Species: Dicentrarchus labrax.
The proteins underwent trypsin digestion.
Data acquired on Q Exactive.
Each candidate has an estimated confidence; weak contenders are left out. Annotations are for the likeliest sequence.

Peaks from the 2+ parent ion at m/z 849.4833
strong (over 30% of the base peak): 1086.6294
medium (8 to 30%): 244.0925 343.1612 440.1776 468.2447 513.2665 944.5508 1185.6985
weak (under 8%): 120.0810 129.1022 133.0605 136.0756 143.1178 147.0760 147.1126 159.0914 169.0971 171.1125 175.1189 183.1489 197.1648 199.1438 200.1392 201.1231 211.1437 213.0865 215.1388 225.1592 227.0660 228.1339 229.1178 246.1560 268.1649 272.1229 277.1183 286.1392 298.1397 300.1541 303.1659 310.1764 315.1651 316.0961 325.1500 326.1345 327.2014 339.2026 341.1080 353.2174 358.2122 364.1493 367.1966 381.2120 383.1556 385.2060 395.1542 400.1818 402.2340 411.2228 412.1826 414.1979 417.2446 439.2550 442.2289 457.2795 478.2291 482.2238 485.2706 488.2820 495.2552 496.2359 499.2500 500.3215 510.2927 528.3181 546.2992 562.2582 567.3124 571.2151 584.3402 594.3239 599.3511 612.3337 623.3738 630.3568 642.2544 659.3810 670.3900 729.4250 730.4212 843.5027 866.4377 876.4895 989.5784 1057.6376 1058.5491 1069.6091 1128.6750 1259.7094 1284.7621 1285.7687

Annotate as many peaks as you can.
120.0810 F immonium, 143.1178 a2, 171.1125 b2, 175.1189 y1, 183.1489 PL-CO internal, 199.1438 VV internal, 200.1392 QV-CO internal, 201.1231 ID-CO internal, 211.1437 PL internal, 228.1339 QV internal, 229.1178 ID internal, 244.0925 DQ internal, 286.1392 b3, 327.2014 QVV internal, 343.1612 DQV internal, 358.2122 PLF internal, 385.2060 AALE internal, 414.1979 b4, 417.2446 y3, 442.2289 DQVV internal, 457.2795 VPLF internal, 485.2706 a5, 488.2820 y4, 495.2552 b5-H2O, 496.2359 b5-NH3, 513.2665 b5, 528.3181 PLFVA internal, 584.3402 a6, 594.3239 b6-H2O, 599.3511 PLFVAA internal, 612.3337 b6, 630.3568 y6, 729.4250 y7, 876.4895 y8, 989.5784 y9, 1069.6091 y10-NH3, 1086.6294 y10, 1185.6985 y11, 1284.7621 y12, 1285.7687 y12 iso1

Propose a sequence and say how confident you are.
1. GIDQVVPLFVAAALER | 0.99

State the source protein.
Importin 7 (ipo7, A0A8C4EP22), residues 753 to 768.